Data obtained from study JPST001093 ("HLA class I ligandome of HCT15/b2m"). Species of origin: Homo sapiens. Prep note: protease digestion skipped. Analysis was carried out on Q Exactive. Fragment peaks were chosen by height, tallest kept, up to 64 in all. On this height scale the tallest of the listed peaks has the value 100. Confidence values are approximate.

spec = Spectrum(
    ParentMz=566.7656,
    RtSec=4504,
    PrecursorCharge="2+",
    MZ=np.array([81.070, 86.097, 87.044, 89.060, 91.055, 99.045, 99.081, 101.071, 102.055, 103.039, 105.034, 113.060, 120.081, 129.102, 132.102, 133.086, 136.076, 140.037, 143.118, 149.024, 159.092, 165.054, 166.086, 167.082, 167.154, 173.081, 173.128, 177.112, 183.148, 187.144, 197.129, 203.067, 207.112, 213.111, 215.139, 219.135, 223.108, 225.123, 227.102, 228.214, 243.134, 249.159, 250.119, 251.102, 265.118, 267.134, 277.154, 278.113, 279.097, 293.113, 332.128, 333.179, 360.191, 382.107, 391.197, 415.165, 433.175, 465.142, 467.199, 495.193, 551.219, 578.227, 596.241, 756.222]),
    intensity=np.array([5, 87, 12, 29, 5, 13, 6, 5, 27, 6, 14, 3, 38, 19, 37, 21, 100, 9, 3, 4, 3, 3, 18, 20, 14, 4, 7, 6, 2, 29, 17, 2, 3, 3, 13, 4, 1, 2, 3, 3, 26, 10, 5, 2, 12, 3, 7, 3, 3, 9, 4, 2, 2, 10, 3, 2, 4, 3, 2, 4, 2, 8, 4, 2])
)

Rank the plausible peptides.
TLCDYIYEL - 0.98

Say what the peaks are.
132.102 [y1], 215.139 [b2], 433.175 [b4], 596.241 [b5], 243.134 [y2-H2O], 197.129 [b2-H2O], 415.165 [b4-H2O], 578.227 [b5-H2O], 187.144 [a2], 249.159 [internal-YI-CO], 251.102 [internal-DY-CO], 265.118 [internal-YE-CO], 277.154 [internal-YI], 279.097 [internal-DY], 293.113 [internal-YE], 332.128 [internal-LCD], 382.107 [internal-CDY], 495.193 [internal-LCDY], 86.097 [imm. L/I], 102.055 [imm. E], 136.076 [imm. Y]

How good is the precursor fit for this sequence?
A theoretical m/z of 566.7652 puts the error at +0.7 ppm.

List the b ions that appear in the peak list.
b2, b4 and b5.

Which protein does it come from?
Arginine--tRNA ligase, cytoplasmic (RARS1, P54136), residues 596 to 604.

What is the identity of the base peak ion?
m/z 136.076 is assigned as imm. Y, that is, the immonium ion of tyrosine.